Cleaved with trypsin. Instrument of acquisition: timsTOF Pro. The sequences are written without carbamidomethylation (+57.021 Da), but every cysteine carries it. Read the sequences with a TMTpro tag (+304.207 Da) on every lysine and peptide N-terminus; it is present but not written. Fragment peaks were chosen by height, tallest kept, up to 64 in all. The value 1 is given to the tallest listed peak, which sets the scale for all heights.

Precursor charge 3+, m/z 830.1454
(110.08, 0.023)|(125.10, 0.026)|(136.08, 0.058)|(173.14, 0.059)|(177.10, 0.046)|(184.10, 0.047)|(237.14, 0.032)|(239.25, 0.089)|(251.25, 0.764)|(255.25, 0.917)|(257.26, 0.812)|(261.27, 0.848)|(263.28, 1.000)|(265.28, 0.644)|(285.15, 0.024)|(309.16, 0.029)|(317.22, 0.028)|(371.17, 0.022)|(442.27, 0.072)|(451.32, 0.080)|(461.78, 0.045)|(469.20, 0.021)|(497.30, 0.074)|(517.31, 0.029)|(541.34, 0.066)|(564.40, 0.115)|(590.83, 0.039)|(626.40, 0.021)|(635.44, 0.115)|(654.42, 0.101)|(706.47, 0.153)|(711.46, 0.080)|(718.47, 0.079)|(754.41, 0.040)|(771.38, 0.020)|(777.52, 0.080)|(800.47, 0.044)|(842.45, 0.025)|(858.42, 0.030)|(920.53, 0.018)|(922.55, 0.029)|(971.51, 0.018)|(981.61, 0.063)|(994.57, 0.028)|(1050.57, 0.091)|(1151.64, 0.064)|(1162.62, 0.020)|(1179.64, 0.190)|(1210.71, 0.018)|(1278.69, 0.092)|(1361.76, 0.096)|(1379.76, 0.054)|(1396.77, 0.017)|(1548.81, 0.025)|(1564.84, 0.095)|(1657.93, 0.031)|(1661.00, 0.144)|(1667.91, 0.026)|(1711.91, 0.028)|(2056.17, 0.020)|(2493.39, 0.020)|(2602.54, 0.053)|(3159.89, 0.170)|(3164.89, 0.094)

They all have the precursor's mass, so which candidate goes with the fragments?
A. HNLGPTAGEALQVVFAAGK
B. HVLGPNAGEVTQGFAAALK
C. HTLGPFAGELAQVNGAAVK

B, peptide HVLGPNAGEVTQGFAAALK. b and y ions matched in the spectrum: 2 for A, 19 for B and 2 for C.

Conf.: almost certain
Assignments: {"451.32": "y1", "564.40": "y2", "635.44": "y3", "706.47": "y4", "777.52": "y5", "981.61": "y7", "1210.71": "y9", "442.27": "b1", "541.34": "b2", "654.42": "b3", "711.46": "b4", "922.55": "b6", "461.78": "b6++", "497.30": "b7++", "1179.64": "b9", "1379.76": "b11", "754.41": "b12++", "1564.84": "b13", "1711.91": "b14", "1162.62": "b9-NH3", "1361.76": "b11-H2O"}